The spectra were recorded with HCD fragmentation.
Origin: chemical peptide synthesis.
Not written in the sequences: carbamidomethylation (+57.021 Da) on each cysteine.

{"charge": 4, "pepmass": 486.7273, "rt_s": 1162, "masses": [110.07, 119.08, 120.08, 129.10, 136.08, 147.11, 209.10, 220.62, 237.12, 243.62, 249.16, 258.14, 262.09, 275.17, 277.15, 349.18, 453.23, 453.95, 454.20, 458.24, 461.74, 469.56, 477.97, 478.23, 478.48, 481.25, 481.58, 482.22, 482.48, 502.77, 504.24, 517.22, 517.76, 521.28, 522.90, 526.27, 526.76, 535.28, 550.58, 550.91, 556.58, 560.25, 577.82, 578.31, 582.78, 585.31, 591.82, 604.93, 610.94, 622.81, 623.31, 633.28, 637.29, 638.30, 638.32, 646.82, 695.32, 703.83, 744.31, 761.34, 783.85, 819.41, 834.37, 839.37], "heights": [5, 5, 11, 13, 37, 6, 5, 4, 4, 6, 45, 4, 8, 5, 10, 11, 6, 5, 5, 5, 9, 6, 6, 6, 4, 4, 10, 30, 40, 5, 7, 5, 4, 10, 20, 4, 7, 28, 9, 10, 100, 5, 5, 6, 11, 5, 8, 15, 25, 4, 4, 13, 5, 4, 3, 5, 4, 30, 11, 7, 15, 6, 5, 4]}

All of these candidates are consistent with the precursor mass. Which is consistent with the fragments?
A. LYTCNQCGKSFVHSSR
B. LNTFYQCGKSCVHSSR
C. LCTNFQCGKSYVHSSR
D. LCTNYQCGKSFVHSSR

Chosen: A (LYTCNQCGKSFVHSSR). How many b and y ions does each candidate match? 15 for A, 4 for B, 4 for C and 8 for D.

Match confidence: almost certain
Interpreted peaks: 349.18 -> y3, 243.62 -> y4++, 585.31 -> y5, 819.41 -> y7, 502.77 -> y9++, 582.78 -> y10++, 646.82 -> y11++, 703.83 -> y12++, 469.56 -> y12+++, 783.85 -> y13++, 522.90 -> y13+++, 834.37 -> y14++, 556.58 -> y14+++, 610.94 -> y15+++, 277.15 -> b2, 638.30 -> y11-NH3++, 695.32 -> y12-NH3++, 249.16 -> a2, 482.22 -> parent-H2O++++, 262.09 -> internal TC, 110.07 -> imm H, 120.08 -> imm F, 136.08 -> imm Y, 482.48 -> parent-H2O++++ isotope